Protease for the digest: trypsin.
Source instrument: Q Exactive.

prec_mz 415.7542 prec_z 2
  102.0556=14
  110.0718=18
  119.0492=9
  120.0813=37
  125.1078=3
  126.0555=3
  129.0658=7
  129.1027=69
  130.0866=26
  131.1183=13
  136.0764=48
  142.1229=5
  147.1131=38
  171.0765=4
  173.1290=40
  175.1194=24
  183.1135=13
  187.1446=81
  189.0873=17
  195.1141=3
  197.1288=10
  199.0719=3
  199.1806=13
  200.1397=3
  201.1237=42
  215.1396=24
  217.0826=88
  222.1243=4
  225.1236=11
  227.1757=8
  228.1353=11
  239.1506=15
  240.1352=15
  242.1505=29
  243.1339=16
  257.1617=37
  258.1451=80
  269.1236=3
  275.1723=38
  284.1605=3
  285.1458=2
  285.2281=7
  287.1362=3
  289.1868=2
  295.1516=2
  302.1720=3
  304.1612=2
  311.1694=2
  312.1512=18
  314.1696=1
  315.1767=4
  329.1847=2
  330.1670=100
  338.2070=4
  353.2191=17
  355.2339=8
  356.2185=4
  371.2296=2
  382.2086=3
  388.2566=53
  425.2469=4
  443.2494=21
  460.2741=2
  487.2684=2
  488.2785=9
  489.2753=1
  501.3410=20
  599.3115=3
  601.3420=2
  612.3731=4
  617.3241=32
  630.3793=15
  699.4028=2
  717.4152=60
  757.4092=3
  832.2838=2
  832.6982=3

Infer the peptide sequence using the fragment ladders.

The precursor, m/z 415.7542 with charge state 2+, has neutral mass 829.494 Da.

The y series is read from the C-terminus and starts from water plus a proton (19.018):
y1 147.1131: +128.0953 = K
y2 275.1723: +128.0592 = Q
y3 388.2566: +113.0843 = L/I
y4 501.3410: +113.0844 = L/I
y5 630.3793: +129.0383 = E
y6 717.4152: +87.0359 = S
Subtracting the last y ion from MH+: 113.09 = L/I

b ions read from the N-terminal end; the starting point is a proton (1.007):
b2 201.1237: +200.1164 = a gap (could be L/I + S, or T + V, in either order)
b3 330.1670: +129.0433 = E
b4 443.2494: +113.0824 = L/I
What remains between the final b ion and the whole peptide (MH+, less water)? 369.24 = an unassigned stretch

The spectrum is assigned to ISEILQK, calculated mass 829.491 Da. The steps do not tell L from I, so the letters chosen there are not shown by the ladders.

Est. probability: 99%
Fragment annotation: y(1) 147.11, y(2) 275.17, y(3) 388.26, y(4) 501.34, y(5) 630.38, y(6) 717.42, b(2) 201.12, b(3) 330.17, b(4) 443.25, y(1)-18 129.10, y(1)-17 130.09, y(2)-18 257.16, y(2)-17 258.15, y(3)-17 371.23, y(5)-18 612.37, y(6)-18 699.40, b(2)-18 183.11, a(2) 173.13, a(3) 302.17, internal-SE-28 189.09, internal-SE-18 199.07, internal-IL-28 199.18, internal-EI-28 215.14, internal-SE 217.08, internal-EI-18 225.12, internal-IL 227.18, internal-LQ 242.15, internal-EI 243.13, internal-EIL-18 338.21, internal-ILQ 355.23, internal-EIL 356.22, immonium E 102.06